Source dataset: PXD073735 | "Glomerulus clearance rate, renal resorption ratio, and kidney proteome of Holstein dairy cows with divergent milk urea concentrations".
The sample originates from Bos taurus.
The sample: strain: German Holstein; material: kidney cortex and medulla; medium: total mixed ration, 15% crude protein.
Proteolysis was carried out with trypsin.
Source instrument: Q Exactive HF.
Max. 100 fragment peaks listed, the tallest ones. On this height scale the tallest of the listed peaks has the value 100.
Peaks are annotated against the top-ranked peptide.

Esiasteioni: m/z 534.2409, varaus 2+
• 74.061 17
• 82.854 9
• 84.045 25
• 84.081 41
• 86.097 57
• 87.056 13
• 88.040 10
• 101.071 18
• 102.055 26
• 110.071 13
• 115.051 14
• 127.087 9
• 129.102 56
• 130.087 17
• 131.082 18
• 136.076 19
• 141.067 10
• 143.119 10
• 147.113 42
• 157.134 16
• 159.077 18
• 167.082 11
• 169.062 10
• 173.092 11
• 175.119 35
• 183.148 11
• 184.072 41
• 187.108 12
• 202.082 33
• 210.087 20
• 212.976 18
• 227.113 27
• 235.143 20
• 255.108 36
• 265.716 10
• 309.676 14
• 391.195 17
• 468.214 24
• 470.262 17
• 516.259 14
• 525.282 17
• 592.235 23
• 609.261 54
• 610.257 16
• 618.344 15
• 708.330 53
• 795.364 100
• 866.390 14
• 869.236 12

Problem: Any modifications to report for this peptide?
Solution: Yes, as follows: dioxidation on W7.

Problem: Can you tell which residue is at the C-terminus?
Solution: Residue: arginine (R).

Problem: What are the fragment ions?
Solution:
imm. E-H2O 84.045
a2 87.056
imm. E 102.055
b2 115.051
y1 175.119
b3-H2O 184.072
b3 202.082
b4-H2O 255.108
y3 391.195
y8-H2O(2+) 468.214
y4-NH3 592.235
y4 609.261
y5 708.330
y6 795.364
y7 866.390

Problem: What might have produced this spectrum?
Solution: GGSASVW(diox)SER (prob. 90%)

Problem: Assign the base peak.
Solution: That's y6 at m/z 795.364, in other words the last 6 residues (SVWSER), charge 1+.

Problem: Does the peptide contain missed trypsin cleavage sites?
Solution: None were missed.

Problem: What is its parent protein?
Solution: Aldehyde dehydrogenase family 16 member A1 (ALDH16A1, A6QR56), residues 425 to 434.

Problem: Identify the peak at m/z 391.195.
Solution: Ion y3 is the peak at m/z 391.195: the last 3 residues (SER), charge 1+.